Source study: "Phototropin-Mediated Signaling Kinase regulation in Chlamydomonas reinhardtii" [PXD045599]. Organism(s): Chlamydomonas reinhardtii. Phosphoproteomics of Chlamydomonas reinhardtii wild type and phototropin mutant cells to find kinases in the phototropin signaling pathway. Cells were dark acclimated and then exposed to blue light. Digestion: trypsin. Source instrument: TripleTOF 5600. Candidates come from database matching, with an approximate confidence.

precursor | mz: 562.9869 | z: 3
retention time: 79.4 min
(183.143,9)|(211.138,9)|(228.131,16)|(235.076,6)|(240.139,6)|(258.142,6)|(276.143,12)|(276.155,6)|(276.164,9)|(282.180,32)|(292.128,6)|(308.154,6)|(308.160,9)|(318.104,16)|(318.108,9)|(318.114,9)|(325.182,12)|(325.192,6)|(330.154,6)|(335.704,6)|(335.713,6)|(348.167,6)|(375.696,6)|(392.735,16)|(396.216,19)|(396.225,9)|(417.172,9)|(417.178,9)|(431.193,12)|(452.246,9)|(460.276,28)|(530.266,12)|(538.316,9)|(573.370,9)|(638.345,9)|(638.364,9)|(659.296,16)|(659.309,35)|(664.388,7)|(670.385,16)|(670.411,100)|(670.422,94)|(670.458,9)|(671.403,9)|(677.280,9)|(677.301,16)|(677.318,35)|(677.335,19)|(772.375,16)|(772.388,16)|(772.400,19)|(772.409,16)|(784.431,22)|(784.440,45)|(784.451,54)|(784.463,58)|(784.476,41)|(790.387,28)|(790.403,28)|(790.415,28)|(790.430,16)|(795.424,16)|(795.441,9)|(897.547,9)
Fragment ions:
276.155,y2 +EK
460.276,y4 +AI
573.370,y5 +I
670.411,y6 +P
335.713,y6^2+
784.451,y7 +N
392.735,y7^2+
897.547,y8 +I
670.385,y12^2+
677.318,b6
790.403,b7 +L
258.142,y2-H2O
330.154,b3-H2O
431.193,b4-H2O
530.266,b5-H2O
659.309,b6-H2O
772.388,b7-H2O
282.180,PIA internal
396.225,NPIA internal
Likeliest peptide: ISM(ox)TVELINPIAIEK
Conf.: very high
Next best: nothing close
Formula: C75H131N17O24S; From protein: Elongation factor Tu, chloroplastic (tufA, P17746); Location: 381-395